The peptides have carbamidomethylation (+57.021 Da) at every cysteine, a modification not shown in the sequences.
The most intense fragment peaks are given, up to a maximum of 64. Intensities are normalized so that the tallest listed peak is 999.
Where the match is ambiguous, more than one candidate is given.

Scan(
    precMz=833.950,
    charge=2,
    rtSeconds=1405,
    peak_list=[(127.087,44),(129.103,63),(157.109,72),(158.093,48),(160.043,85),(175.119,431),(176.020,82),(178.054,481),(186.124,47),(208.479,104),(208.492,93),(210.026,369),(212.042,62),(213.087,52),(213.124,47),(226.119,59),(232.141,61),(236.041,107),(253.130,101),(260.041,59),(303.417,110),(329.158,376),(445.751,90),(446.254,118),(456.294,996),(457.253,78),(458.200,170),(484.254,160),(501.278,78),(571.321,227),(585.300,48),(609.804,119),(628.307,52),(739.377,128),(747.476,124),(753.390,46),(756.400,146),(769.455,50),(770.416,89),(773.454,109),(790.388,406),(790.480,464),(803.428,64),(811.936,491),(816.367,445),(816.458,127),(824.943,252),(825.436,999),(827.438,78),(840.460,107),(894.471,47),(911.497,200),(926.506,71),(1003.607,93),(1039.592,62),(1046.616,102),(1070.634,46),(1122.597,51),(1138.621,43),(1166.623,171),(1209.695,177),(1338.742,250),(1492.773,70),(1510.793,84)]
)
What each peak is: y1 +R 175.119 | y4 +PQT 501.278 | y7 +PGT 756.400 | y8 +A 827.438 | y9 +V 926.506 | y10 +I 1039.592 | y12 +GL 1209.695 | y13 +E 1338.742 | y15 +GD 1510.793 | b3 +RGD 329.158 | b4 +E 458.200 | b6 +GL 628.307 | b8 +IV 840.460 | b9 +A 911.497 | b12 +PGT 1166.623 | b15 +PQT 1492.773 | y1-H2O 157.109 | y1-NH3 158.093 | y4-NH3 484.254 | y5-NH3 585.300 | y7-NH3 739.377 | b9-NH3 894.471 | a12 1138.621 | p-H2O^2 824.943 | p-NH3^2 825.436 | internal-APG 226.119
Candidate peptides: {"RGDEGLIVAPGTPQTR": "confident"}
Mods: none
Cleavages seen: 9 of 15
Taxon: Candidatus Nitrospira
Observed mass: 1665.885 Da
Residues the ladder does not order: G2-D3, G5-L6, P10-T12, P13-T15

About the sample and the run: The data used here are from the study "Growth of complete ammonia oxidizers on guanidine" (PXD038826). Material from Candidatus Nitrospira inopinata was analysed. Digestion was done with trypsin. Tandem mass spectra were obtained on Q Exactive HF by means of HCD fragmentation.